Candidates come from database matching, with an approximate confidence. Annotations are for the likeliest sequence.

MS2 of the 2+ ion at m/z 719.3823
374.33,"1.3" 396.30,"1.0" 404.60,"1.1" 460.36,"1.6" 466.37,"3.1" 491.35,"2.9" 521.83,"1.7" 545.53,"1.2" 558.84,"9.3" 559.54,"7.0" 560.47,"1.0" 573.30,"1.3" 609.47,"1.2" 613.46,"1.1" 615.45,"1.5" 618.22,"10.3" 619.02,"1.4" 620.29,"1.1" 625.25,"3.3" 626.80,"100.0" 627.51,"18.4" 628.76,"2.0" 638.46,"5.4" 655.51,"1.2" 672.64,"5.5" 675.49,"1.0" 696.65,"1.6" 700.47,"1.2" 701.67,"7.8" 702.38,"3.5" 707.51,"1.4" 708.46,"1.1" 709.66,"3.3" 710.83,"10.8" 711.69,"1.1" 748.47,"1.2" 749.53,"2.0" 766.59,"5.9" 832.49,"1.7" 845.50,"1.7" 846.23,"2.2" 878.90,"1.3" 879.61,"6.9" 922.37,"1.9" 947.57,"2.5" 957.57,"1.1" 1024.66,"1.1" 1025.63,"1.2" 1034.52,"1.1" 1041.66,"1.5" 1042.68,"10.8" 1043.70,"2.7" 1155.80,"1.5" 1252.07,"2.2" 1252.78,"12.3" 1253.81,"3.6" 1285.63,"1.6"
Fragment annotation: 491.35 y4 | 638.46 y5 +F | 766.59 y6 +Q | 879.61 y7 +I | 1042.68 y8 +Y | 1252.78 y10 +PI | 626.80 y10^2+ | 559.54 b5 | 672.64 b6 +I | 947.57 b8 +QF | 618.22 y10-H2O^2+ | 710.83 parent-H2O^2+ | 560.47 b5 M+1 | 1043.70 y8 M+1 | 1253.81 y10 M+1
Best hit: GQPIYIQFSNHK[+6.0201], probability 0.99
Elemental formula: C60[13C]6H98N18O18
Theoretical neutral mass: 1436.7508 Da
Error: -0.5 ppm
Share of listed intensity explained: 66%
Bonds covered: 6 of 11
Protein: Polypyrimidine tract-binding protein 1 (Ptbp1, P17225)
Order taken from the database: G1-Q2, P3-I4, S9-K12

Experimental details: Sample: Mus musculus. Experimental condition: strain: TtT/GF; material: cultured cells; silac mix: vehicle (light) and SB431542 TGFβ receptor I inhibitor (heavy); fraction: fraction 16. Proteins were proteolysed with trypsin. Spectra from LTQ Orbitrap. The fragment scans are low resolution (about ±0.5 m/z).